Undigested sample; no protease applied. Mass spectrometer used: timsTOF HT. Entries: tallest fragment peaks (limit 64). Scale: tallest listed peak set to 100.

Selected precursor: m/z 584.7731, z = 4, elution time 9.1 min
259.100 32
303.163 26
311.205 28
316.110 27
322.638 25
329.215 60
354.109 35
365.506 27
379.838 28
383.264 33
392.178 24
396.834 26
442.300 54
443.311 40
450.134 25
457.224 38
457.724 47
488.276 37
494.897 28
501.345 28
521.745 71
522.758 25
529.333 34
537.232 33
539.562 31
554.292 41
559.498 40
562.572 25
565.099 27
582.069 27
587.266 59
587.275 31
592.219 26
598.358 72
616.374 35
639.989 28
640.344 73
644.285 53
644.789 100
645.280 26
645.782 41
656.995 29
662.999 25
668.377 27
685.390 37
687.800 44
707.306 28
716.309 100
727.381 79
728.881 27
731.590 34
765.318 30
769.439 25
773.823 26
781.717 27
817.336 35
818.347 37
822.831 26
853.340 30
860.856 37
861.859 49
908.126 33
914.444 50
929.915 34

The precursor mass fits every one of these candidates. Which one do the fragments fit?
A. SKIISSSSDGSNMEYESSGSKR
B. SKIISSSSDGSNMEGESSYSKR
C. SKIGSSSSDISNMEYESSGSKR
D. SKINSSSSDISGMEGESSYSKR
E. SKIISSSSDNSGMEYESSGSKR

SKIISSSSDGSNMEGESSYSKR, labeled B.

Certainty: very strong, 99%
Peak assignments: {"311.205": "b3-18", "329.215": "b3", "442.300": "b4", "457.224": "y8^2", "521.745": "y9^2", "529.333": "b5", "587.266": "y10^2", "598.358": "b6-18", "616.374": "b6", "640.344": "y5", "644.285": "y11^2", "685.390": "b7-18", "687.800": "y12^2", "707.306": "y13-18^2", "716.309": "y13^2", "727.381": "y6", "765.318": "y14-17^2", "773.823": "y14^2", "817.336": "y15^2", "860.856": "y16^2"}